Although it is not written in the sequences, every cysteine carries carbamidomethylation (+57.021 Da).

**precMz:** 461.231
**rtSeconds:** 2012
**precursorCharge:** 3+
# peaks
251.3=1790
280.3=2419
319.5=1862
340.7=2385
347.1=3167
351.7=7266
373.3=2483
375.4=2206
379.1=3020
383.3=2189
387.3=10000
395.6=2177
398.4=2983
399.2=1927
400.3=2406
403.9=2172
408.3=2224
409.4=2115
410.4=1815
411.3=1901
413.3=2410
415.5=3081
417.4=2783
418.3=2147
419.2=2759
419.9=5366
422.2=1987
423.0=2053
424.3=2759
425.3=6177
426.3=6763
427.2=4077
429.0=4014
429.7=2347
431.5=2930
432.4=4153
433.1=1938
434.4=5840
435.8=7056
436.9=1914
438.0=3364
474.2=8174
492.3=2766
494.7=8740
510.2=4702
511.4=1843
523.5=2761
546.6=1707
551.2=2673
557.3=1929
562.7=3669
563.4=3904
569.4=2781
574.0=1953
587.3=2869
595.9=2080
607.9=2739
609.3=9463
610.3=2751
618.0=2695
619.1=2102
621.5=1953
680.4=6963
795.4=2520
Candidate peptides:
  RLGM(ox)IDAFDEAK (almost certain)
Modified residues: oxidation on M4 | Theoretical neutral mass: 1380.6708 Da | Intensity explained: 28% | Bonds covered: 5 of 11 | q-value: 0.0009 | Organism: Homo sapiens | Observed mass: 1380.671 Da | Order taken from the database: R1-M4, F8-D9, E10-K12
Peak annotations: 340.7: y6 2+ | 347.1: y3 | 351.7: b6 2+ | 387.3: b7 2+ | 398.4: y7 2+ | 474.2: b4 | 569.4: b5-H2O | 587.3: b5 | 609.3: y5 | 610.3: y5 iso1 | 680.4: y6 | 795.4: y7

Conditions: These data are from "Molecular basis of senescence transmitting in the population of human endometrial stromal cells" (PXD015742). The sample was sourced from Homo sapiens. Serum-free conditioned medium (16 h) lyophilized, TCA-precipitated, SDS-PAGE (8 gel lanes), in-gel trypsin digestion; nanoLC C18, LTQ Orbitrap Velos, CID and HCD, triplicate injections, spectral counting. Sample conditions: strain: endometrial stromal cells from menstrual blood; material: conditioned medium (secretome); treatment: untreated (young control); medium: serum-free DMEM/F12, 16 h conditioning. Protease used: trypsin. Mass spectrometer: LTQ Orbitrap Velos. Low-resolution MS/MS; allow 0.5 m/z on fragment masses.